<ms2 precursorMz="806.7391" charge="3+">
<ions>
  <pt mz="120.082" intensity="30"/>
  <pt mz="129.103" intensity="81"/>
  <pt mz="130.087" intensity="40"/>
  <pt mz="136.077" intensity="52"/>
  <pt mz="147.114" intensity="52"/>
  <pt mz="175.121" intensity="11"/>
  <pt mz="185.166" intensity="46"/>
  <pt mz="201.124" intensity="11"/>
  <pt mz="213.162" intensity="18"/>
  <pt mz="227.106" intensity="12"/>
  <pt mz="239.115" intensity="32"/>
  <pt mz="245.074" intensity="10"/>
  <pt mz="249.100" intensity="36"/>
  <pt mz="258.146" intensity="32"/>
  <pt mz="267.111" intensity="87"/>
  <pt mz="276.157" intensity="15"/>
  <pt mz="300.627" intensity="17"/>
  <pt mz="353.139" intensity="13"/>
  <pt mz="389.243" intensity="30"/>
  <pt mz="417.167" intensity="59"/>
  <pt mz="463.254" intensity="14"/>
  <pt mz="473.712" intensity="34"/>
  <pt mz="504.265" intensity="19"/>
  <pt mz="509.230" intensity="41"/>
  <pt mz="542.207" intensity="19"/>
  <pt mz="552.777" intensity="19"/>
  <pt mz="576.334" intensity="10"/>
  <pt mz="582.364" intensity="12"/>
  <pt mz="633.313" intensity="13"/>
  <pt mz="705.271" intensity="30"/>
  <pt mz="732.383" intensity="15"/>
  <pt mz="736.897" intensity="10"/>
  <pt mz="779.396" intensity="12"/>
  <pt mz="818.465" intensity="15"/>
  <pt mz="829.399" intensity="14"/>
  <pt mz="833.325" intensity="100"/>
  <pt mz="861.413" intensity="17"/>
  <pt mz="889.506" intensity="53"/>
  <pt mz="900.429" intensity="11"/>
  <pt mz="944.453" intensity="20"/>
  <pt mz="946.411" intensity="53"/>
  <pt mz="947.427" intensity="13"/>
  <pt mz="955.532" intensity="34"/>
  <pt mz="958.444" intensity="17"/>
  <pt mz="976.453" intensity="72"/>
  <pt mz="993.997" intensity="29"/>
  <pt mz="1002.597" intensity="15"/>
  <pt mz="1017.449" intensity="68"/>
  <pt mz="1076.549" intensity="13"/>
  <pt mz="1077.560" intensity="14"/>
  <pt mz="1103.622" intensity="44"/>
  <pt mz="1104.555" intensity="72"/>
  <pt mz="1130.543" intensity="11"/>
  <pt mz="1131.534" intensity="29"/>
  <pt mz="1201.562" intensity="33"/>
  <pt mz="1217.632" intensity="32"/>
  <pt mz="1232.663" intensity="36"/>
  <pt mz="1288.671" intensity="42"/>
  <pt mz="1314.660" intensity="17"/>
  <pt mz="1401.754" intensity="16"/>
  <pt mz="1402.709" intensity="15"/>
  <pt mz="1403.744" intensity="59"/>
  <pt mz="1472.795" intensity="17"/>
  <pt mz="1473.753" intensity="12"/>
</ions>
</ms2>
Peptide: HETC[Propionamide]YQIALAIKDEVEDLEK
Posterior probability: 75%
Precursor neutral mass: 2417.195 Da
Marked peaks:
ion	m/z
y1-H2O	129.103
y1-NH3	130.087
Imm-Y	136.077
y1	147.114
a2	239.115
b2-H2O	249.100
y2-H2O	258.146
b2	267.111
y2	276.157
b5 2+	353.139
y3	389.243
b6 2+	417.167
b7 2+	473.712
y4	504.265
b8 2+	509.230
b4	542.207
y9 2+	552.777
y5	633.313
b5	705.271
y6	732.383
y13 2+	736.897
b13 2+	779.396
b6	833.325
b7	946.411
y8-H2O	958.444
y8	976.453
b8	1017.449
y18 2+	1076.549
y9	1104.555
b9	1130.543
b10	1201.562
y10	1217.632
y11	1288.671
b11	1314.660
y12	1401.754
y13	1472.795

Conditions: Biological source: Arabidopsis thaliana. The sample: strain: Col-0; genotype: wild type; material: seedlings (cotyledons); treatment: lincomycin; time: 6 days after sowing; extract: soluble protein fraction. Digestion of the proteins employed trypsin. Run on Q Exactive.